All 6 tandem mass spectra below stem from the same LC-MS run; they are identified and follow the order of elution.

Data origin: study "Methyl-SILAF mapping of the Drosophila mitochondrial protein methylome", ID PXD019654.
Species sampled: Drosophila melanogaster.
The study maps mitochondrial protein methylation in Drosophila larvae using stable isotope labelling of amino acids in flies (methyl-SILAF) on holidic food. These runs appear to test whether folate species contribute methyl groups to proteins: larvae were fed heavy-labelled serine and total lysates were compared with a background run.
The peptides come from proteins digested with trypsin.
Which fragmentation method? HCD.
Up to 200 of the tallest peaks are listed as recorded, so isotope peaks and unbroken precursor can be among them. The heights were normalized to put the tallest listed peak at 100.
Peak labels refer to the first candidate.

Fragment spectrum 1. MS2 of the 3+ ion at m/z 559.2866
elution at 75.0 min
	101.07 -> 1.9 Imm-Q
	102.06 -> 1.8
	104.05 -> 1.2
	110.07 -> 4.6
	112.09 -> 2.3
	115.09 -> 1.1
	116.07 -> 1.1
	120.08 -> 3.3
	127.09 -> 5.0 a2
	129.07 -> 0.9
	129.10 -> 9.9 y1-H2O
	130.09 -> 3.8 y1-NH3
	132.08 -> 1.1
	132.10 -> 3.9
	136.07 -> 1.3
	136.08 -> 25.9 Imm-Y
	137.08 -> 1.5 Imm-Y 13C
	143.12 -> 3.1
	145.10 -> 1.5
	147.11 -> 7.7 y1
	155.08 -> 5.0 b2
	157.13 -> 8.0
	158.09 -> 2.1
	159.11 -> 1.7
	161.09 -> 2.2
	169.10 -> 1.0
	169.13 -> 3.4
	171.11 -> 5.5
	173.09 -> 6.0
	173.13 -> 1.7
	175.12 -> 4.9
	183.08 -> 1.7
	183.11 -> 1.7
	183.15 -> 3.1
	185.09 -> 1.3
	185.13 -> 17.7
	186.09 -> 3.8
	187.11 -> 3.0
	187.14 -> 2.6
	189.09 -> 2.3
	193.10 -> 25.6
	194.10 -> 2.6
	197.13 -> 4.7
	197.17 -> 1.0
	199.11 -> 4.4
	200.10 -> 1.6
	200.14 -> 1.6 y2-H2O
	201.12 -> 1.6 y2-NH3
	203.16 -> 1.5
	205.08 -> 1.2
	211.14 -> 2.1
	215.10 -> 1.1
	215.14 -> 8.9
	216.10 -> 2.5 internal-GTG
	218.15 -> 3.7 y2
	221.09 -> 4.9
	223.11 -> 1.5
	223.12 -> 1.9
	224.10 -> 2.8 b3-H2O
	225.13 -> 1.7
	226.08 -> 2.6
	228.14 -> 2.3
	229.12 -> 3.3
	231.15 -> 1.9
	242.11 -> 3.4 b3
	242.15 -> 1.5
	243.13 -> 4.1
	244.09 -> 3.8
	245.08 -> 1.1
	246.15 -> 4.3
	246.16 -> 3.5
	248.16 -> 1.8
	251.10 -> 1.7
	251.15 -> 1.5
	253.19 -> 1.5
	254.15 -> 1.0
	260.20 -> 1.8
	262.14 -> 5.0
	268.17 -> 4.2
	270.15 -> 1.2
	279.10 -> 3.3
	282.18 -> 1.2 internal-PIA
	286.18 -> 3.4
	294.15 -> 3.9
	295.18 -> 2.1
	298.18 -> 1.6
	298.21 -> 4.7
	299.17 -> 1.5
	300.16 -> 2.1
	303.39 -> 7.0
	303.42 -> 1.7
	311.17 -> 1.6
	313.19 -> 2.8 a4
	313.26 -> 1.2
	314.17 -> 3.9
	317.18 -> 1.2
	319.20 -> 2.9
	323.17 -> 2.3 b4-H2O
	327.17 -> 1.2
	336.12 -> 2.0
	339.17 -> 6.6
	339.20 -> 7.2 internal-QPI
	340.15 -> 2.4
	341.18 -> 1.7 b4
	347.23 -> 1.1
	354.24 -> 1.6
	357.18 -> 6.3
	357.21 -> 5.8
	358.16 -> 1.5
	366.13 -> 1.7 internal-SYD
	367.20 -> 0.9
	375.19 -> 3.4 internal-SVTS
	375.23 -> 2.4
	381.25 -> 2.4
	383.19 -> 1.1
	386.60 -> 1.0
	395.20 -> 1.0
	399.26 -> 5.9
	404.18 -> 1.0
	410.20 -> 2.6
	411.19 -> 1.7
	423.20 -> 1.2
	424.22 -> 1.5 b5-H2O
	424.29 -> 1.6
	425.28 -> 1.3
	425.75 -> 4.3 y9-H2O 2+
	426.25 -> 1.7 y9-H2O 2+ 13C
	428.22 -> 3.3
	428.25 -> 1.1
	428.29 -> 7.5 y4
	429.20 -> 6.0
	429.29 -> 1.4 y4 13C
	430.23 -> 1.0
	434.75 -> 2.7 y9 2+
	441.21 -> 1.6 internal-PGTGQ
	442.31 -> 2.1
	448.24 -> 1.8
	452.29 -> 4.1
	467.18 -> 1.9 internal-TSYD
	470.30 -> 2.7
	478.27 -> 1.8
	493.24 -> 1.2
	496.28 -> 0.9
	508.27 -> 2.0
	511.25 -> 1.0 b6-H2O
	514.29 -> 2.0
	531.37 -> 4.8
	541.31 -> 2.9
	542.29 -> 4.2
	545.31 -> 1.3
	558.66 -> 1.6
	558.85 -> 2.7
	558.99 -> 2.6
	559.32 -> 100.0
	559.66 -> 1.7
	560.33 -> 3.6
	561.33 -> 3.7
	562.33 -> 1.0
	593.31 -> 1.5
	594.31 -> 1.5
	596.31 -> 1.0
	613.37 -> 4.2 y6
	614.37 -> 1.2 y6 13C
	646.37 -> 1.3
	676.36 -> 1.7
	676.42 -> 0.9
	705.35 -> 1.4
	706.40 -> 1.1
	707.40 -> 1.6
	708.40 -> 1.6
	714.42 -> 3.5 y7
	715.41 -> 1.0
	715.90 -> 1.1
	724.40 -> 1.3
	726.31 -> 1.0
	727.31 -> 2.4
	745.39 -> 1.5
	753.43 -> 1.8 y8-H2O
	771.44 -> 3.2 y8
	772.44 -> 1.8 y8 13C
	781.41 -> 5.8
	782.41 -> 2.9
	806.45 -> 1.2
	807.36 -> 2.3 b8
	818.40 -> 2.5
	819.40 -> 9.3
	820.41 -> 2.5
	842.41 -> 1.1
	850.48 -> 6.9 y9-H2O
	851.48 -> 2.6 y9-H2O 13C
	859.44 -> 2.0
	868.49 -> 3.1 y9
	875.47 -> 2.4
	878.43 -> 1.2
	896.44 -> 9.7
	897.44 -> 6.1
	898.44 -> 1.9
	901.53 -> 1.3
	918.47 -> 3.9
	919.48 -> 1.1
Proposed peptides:
1) GPSVTSYDPGTGQPIAK at M+1, 98%
Modifications: none
Bonds covered: 10 of 16
Source protein: aldehyde dehydrogenase (NAD(+)) (Aldh7A1, Q8SXQ1)
Location: 61-77
Neutral mass: 1674.838 Da (M+1 peak)
Stretches of unproven order: G1-P2, T5-D8, G12-Q13, P14-I15

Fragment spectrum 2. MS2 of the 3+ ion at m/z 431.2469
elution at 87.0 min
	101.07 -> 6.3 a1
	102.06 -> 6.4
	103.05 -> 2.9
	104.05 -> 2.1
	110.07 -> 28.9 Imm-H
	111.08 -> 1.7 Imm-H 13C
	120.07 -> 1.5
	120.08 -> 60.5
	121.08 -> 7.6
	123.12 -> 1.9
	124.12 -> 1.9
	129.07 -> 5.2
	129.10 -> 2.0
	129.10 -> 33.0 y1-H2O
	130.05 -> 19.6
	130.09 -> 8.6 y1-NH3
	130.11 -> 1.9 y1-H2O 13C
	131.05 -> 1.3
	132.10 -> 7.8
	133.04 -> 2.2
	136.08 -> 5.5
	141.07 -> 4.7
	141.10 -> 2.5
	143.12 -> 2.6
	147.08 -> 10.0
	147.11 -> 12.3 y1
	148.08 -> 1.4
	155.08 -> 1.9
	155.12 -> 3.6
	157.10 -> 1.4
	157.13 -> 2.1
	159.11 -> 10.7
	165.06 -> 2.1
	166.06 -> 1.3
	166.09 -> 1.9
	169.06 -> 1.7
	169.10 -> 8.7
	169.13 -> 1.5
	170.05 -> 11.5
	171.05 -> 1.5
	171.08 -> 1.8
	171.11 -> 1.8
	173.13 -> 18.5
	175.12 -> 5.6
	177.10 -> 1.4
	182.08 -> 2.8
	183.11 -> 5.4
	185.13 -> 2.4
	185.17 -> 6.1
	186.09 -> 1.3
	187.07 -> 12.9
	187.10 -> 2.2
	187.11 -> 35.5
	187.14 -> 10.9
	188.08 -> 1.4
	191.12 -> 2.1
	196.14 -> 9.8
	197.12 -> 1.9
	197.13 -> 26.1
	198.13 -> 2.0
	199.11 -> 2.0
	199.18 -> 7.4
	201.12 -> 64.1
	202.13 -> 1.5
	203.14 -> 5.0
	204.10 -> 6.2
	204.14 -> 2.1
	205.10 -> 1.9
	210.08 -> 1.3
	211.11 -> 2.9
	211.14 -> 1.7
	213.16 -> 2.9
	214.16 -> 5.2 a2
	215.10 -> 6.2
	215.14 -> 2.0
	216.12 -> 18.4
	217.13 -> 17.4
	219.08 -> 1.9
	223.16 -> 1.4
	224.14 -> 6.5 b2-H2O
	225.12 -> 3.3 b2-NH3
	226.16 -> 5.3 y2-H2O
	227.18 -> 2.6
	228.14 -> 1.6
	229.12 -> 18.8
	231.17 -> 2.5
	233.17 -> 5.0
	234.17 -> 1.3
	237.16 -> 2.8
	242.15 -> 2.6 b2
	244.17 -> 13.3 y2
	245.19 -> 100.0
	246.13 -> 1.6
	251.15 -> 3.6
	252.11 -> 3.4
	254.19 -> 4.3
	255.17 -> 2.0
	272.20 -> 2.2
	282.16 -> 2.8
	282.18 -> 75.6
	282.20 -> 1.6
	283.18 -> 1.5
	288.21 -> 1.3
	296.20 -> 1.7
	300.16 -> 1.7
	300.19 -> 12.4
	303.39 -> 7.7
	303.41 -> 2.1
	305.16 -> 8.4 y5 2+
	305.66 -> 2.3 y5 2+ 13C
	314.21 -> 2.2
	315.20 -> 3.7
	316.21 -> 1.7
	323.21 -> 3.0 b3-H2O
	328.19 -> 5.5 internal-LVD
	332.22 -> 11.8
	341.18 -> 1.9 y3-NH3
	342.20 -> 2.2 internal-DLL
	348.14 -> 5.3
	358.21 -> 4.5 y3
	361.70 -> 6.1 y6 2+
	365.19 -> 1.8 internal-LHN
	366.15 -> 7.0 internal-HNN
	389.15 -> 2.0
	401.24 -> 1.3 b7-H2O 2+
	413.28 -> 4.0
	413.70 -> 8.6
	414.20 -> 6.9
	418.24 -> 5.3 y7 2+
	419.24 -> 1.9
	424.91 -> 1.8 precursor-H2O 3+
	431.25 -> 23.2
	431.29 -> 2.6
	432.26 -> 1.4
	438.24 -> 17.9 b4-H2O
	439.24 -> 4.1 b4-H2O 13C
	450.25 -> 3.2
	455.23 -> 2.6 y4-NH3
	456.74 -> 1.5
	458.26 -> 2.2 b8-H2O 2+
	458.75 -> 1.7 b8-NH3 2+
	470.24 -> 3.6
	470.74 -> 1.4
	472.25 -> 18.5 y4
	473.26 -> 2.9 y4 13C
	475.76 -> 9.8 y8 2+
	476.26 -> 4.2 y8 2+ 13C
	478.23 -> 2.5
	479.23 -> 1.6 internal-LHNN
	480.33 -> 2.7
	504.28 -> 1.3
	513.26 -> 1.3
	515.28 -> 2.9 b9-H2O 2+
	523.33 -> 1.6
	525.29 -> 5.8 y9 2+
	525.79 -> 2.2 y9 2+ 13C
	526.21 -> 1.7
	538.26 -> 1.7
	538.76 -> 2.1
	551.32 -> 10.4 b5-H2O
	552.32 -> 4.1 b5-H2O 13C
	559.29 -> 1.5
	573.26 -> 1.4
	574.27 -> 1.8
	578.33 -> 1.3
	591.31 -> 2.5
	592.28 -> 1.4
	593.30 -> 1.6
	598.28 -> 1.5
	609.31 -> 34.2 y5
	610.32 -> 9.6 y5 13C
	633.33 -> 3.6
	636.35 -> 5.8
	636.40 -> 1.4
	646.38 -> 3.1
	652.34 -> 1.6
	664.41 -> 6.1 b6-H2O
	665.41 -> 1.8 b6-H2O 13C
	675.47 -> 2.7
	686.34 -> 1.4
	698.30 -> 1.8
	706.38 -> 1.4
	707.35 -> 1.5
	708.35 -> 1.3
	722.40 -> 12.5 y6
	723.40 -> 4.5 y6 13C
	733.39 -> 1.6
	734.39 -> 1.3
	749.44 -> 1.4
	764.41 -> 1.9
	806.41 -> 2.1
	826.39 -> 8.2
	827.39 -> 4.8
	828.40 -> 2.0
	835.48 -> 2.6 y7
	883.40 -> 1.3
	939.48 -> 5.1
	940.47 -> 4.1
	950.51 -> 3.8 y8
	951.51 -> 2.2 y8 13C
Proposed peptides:
1) QLVDLLHNNPK at M+1, 99%
Modifications: none
Bonds covered: 9 of 10
Source protein: Glutamyl-tRNA(Gln) amidotransferase subunit B, mitochondrial (GatB, Q9VCD0)
Location: 426-436
Neutral mass: 1290.719 Da (M+1 peak)
Stretches of unproven order: Q1-L2

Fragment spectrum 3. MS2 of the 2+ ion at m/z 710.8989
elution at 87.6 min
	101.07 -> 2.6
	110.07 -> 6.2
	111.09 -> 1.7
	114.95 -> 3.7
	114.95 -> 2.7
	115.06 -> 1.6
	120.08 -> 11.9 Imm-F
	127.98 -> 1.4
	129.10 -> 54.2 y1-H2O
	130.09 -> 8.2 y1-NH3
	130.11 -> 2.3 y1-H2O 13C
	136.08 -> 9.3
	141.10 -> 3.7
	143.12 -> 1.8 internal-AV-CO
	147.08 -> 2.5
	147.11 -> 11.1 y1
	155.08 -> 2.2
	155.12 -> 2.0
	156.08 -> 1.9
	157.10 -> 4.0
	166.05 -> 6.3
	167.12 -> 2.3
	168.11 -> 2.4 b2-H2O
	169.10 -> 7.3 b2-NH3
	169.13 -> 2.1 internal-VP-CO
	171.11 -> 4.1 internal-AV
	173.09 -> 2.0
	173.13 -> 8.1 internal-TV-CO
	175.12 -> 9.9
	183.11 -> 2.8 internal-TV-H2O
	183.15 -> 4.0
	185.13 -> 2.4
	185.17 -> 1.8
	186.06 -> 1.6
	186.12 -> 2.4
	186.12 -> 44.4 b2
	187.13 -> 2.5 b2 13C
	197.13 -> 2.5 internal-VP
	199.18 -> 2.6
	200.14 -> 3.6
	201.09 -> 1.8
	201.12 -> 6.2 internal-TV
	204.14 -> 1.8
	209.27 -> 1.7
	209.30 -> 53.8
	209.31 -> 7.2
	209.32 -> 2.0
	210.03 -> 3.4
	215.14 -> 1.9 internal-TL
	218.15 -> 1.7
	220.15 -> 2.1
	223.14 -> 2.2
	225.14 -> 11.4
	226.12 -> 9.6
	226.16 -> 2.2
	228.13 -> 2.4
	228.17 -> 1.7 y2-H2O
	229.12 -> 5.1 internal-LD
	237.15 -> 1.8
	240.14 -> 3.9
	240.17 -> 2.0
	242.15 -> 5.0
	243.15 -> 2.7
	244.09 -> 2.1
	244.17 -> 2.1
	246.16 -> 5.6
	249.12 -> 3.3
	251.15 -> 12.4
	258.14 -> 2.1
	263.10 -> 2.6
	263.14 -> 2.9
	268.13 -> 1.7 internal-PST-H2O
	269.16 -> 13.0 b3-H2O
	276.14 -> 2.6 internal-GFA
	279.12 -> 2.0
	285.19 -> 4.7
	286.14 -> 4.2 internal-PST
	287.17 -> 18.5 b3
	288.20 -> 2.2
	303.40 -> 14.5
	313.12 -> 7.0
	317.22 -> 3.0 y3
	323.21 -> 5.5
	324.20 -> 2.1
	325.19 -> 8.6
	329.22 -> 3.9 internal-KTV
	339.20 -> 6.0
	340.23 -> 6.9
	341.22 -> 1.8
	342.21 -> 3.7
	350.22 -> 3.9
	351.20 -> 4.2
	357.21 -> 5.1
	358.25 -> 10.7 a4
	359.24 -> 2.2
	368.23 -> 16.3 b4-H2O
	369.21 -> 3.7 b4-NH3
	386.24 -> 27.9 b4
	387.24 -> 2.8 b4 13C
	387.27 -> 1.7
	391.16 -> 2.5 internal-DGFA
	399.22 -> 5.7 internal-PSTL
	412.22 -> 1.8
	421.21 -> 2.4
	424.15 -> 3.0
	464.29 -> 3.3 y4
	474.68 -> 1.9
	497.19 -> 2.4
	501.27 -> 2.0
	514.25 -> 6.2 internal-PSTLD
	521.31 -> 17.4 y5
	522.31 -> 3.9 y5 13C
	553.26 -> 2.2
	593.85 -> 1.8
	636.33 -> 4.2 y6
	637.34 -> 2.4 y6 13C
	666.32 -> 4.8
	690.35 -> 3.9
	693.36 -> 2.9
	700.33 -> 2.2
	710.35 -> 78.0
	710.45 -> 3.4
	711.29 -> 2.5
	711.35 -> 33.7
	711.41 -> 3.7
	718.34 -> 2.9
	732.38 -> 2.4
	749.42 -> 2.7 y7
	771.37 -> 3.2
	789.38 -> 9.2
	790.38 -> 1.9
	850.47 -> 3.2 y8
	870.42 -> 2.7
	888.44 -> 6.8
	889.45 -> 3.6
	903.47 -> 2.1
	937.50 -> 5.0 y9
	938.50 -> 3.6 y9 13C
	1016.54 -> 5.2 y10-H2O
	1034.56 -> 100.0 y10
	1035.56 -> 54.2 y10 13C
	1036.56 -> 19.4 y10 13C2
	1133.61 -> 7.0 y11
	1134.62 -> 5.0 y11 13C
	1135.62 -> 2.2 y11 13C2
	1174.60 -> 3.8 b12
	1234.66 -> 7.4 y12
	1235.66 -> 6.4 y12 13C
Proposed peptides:
1) GKTVPSTLDGFAVK at M+1, 99%
Modifications: none
Bonds covered: 12 of 13
Neutral mass: 1419.783 Da (M+1 peak)
Stretches of unproven order: G1-K2

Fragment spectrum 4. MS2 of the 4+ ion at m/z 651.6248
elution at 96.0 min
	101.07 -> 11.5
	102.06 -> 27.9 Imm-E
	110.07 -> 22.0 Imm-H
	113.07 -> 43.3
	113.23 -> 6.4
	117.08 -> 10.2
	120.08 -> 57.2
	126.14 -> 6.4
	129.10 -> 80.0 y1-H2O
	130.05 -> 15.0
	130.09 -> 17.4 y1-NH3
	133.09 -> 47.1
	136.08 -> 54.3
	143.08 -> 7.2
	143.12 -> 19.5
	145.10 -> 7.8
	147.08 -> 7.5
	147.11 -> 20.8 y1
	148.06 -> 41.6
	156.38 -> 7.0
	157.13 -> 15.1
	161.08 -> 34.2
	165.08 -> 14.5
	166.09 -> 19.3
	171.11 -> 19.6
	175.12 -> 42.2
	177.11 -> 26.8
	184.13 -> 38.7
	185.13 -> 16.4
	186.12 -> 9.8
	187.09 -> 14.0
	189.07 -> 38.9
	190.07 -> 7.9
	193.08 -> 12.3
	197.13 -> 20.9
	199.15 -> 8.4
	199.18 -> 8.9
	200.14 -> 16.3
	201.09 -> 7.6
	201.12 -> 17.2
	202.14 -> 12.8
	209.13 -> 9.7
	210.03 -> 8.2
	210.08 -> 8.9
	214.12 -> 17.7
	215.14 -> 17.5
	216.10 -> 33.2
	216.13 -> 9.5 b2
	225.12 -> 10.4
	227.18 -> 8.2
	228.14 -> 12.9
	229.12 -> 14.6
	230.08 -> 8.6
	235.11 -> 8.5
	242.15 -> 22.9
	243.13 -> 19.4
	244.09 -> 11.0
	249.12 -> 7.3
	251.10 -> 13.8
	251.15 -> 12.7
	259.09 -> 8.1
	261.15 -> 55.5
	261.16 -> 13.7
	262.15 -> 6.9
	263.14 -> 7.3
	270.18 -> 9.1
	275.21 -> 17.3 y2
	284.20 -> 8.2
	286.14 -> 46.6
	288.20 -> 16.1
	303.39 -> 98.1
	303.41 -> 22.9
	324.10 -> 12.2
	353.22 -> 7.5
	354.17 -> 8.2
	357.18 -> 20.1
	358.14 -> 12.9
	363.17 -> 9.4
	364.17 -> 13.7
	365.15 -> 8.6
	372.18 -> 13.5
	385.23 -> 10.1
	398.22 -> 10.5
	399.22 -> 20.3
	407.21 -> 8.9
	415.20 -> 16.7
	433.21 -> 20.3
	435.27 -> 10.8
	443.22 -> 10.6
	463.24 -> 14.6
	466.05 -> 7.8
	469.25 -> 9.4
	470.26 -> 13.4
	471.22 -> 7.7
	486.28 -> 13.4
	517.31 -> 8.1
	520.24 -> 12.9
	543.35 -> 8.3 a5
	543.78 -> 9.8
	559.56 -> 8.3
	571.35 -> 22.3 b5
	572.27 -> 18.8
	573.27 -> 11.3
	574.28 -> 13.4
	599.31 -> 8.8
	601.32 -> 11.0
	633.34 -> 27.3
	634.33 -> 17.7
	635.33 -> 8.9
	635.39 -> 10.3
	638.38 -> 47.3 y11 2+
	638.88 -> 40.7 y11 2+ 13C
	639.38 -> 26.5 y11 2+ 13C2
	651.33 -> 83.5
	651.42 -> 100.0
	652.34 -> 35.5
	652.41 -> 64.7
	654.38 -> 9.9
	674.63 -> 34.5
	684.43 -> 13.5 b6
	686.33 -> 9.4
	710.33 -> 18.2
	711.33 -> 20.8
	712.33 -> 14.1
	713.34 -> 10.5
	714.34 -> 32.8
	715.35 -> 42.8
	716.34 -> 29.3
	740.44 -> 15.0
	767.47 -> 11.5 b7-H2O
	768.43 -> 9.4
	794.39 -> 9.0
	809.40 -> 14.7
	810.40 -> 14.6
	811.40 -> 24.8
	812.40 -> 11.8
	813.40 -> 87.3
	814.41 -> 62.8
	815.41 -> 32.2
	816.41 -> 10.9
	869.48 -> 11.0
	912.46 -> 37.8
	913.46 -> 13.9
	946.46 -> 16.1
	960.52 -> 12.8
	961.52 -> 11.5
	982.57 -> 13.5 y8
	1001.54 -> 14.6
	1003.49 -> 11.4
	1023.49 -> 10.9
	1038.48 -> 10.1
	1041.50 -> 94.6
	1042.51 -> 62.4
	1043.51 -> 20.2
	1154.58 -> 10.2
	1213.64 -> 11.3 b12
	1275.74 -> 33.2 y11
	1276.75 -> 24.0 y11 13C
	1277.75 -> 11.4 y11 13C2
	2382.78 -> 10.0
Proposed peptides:
1) SKEIIITAGGENIPPVHIENTIKK at M+2, 90%
Modifications: none
Bonds covered: 8 of 23
Source protein: Very long-chain-fatty-acid--CoA ligase bubblegum (bgm, Q9V3S9)
Location: 511-534
Neutral mass: 2602.470 Da (M+2 peak)
Stretches of unproven order: S1-K2, E3-I5, T7-N12, P14-V16, H17-I22

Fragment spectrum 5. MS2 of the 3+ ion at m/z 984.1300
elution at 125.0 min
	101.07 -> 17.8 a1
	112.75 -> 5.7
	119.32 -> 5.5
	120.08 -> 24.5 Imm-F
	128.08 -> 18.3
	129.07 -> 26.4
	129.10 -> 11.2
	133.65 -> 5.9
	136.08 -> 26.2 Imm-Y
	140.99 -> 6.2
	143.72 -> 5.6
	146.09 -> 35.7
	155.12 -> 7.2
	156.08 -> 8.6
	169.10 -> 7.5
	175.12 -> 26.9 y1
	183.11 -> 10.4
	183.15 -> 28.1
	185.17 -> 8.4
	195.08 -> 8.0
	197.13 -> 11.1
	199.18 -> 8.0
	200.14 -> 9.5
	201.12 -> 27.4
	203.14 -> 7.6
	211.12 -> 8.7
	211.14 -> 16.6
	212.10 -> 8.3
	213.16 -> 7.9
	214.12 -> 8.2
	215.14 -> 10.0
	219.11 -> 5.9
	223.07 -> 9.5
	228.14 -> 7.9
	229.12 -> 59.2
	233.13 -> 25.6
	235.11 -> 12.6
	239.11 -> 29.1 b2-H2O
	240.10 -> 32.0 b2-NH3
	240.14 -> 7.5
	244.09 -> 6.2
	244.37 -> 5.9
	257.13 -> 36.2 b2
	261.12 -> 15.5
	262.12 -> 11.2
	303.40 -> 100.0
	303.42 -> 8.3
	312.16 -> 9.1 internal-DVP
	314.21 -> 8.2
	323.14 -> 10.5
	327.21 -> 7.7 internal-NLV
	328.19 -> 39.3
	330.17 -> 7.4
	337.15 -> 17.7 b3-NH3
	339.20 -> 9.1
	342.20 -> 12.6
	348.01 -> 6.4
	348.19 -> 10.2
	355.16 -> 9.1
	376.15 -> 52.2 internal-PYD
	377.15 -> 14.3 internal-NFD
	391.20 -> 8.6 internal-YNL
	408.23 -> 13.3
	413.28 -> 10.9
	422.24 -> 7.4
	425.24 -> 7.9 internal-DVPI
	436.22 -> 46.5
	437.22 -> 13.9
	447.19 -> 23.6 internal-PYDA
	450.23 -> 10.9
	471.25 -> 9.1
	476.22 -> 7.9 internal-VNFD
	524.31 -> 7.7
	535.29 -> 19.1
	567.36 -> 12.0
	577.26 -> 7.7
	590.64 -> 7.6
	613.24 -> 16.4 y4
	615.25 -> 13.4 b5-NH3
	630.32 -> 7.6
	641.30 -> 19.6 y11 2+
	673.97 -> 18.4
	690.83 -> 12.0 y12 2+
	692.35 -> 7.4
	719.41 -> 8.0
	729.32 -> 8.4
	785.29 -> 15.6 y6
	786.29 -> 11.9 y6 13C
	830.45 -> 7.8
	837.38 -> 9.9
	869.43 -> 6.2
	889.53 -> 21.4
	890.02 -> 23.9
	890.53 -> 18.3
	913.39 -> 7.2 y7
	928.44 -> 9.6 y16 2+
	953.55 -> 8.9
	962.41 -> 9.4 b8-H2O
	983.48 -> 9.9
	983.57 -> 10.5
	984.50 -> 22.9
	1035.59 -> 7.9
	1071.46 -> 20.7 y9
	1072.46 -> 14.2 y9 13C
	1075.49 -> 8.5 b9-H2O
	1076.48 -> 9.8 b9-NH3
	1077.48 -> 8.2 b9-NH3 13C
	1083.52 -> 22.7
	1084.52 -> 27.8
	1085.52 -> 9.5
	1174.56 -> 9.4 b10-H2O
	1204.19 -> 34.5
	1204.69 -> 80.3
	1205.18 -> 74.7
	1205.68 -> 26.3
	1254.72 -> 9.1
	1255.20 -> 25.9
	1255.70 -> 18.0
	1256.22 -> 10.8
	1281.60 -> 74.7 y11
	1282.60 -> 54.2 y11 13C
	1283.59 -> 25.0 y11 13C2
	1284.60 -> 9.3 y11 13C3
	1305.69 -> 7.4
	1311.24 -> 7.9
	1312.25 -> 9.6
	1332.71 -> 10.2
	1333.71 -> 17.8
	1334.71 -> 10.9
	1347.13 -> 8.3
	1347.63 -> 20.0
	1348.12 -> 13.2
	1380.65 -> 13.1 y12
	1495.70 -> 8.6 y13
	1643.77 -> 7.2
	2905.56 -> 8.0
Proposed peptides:
1) QQPYDAYNLVNFDVPIGTKGDC[+57.0215]YDR at M+2, 90%
Modifications: carbamidomethylation on C22
Bonds covered: 10 of 24
Source protein: Complex I-49kD (ND-49, Q9V4E0)
Location: 310-334
Neutral mass: 2949.368 Da (M+2 peak)
Stretches of unproven order: P3-L9, V10-F12, P15-I16, G17-T18, G20-D21, C22-D24

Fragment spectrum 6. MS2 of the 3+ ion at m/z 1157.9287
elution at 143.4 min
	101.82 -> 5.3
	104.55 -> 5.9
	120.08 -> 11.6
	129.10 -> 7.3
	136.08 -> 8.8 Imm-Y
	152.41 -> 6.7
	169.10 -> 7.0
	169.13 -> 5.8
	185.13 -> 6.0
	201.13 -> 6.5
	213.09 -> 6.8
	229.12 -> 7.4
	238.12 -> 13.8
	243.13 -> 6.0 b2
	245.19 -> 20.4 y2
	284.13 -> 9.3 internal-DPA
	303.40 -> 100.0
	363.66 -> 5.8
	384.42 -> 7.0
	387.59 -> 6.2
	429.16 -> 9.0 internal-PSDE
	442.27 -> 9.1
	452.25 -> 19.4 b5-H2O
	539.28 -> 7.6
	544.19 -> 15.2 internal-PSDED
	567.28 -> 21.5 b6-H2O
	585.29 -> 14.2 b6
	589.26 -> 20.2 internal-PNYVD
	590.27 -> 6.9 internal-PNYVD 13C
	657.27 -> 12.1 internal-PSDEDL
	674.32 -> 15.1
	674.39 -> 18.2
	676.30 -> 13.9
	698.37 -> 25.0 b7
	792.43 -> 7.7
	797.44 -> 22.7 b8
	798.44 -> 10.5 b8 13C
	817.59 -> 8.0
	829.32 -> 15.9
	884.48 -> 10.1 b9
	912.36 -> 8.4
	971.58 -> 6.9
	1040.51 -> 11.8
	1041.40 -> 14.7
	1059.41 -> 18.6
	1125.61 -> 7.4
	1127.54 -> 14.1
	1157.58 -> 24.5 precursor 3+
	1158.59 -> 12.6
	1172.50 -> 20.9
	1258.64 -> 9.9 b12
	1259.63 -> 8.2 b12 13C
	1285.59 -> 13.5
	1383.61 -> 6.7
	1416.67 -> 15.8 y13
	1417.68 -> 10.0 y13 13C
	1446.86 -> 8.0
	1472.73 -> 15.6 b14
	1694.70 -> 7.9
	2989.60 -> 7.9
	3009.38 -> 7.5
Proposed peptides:
1) ELAGVDLVSPNYVDPASITLPSDEDLGDTEIII at M+1, 90%
Modifications: none
Bonds covered: 9 of 32
Source protein: NADH dehydrogenase [ubiquinone] 1 beta subcomplex subunit 11, mitochondrial (NP15.6, Q9V3L7)
Location: 118-150
Neutral mass: 3470.764 Da (M+1 peak)
Stretches of unproven order: E1-L2, A3-D6, P10-Y12, V13-D14, P15-L20, P21-I31